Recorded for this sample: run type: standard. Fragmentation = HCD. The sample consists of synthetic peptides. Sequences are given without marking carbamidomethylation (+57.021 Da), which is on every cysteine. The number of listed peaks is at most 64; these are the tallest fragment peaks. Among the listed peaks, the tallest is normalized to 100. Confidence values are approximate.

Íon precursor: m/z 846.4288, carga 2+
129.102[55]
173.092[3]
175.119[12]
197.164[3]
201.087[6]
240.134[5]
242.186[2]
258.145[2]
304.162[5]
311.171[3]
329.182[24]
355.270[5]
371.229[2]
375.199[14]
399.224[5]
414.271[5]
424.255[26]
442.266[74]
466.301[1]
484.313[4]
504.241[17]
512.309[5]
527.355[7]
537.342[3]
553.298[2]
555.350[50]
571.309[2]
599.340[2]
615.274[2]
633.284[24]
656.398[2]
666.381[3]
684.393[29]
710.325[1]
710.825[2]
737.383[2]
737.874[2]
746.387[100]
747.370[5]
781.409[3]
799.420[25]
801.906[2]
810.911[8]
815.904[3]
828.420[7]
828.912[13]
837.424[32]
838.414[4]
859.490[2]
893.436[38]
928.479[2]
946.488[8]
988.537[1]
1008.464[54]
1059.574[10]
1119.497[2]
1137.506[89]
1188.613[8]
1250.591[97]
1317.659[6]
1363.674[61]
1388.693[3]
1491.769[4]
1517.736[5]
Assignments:
m/z 175.119: y1
m/z 304.162: y2
m/z 375.199: y3
m/z 504.241: y4
m/z 633.284: y5
m/z 893.436: y7
m/z 1008.464: y8
m/z 1137.506: y9
m/z 1250.591: y10
m/z 1363.674: y11
m/z 1491.769: y12
m/z 746.387: y12 2+
m/z 810.911: y13 2+
m/z 201.087: b2
m/z 329.182: b3
m/z 442.266: b4
m/z 555.350: b5
m/z 684.393: b6
m/z 799.420: b7
m/z 946.488: b8
m/z 1059.574: b9
m/z 1188.613: b10
m/z 1317.659: b11
m/z 1388.693: b12
m/z 1517.736: b13
m/z 615.274: y5-H2O
m/z 1119.497: y9-H2O
m/z 737.383: y12-H2O 2+
m/z 737.874: y12-NH3 2+
m/z 801.906: y13-H2O 2+
m/z 311.171: b3-H2O
m/z 424.255: b4-H2O
m/z 537.342: b5-H2O
m/z 666.381: b6-H2O
m/z 781.409: b7-H2O
m/z 928.479: b8-H2O
m/z 173.092: a2
m/z 414.271: a4
m/z 527.355: a5
m/z 656.398: a6
m/z 837.424: prec-H2O 2+
m/z 240.134: internal EK-H2O
m/z 242.186: internal KL
m/z 258.145: internal EK
m/z 355.270: internal KLL
m/z 371.229: internal EKL
m/z 484.313: internal EKLL
Putative peptide: AEKLLEDFLEEAER
P(correct): 0.99
Molecular formula: C74H118N18O27
Calculated mass: 1690.8414 Da
Mass error: +1.0 ppm
Matched intensity: 89%
Stretches of unproven order: none